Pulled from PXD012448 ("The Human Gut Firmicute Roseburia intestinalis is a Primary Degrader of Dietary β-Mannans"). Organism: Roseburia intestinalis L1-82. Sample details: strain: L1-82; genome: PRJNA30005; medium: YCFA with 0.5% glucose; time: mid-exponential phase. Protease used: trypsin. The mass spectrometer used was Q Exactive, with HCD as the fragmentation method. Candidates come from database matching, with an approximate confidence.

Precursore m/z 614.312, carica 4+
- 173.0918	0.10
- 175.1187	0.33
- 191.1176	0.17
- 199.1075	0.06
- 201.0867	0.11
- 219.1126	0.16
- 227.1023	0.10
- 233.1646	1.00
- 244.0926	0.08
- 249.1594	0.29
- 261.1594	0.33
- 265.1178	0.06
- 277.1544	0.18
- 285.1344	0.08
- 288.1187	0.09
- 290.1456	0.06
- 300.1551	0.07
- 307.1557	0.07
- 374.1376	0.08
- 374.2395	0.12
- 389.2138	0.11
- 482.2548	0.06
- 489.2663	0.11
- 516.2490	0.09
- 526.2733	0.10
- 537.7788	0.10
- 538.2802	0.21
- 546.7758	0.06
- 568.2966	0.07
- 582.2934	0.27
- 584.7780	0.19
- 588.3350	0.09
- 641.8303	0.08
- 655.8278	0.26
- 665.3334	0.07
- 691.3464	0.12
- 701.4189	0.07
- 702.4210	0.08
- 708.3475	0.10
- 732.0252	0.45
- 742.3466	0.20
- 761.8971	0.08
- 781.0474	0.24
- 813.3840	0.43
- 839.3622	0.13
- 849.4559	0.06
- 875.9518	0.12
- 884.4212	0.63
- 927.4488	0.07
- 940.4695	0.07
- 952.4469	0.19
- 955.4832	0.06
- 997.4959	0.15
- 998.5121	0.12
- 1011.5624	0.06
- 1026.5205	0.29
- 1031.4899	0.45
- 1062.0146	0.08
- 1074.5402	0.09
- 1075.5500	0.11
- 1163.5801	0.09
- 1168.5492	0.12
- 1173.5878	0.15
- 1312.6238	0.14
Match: IFAENEIDRVVHFAAESHVDR 0.99
PTMs: none; Formula: C108H164N32O34; Neutral mass: 2453.219 Da; Stretches of unproven order: I7-D8, R9-V11
Peak labels: {"int. AE-CO": 173.0918, "y1": 175.1187, "int. FA-CO": 191.1176, "int. AE": 201.0867, "int. FA": 219.1126, "a2": 233.1646, "int. EN": 244.0926, "b2": 261.1594, "int. HF": 285.1344, "int. AES": 288.1187, "y2": 290.1456, "y5(2+)": 307.1557, "y3": 389.2138, "y9(2+)": 516.2490, "y4": 526.2733, "y10(2+)": 584.7780, "y17(3+)": 665.3334, "y18(3+)": 708.3475, "y19(3+)": 732.0252, "y6": 742.3466, "y13(2+)": 761.8971, "y20(3+)": 781.0474, "y7": 813.3840, "y15(2+)": 875.9518, "y8": 884.4212, "y16(2+)": 940.4695, "y17(2+)": 997.4959, "y9": 1031.4899, "y18(2+)": 1062.0146, "y10": 1168.5492}
Another precursor seems to contribute: GAYTGEIAPEM(ox)LVDAGVK [z=3] - y4 374.2395, y5 489.2663, y6 588.3350, y7 701.4189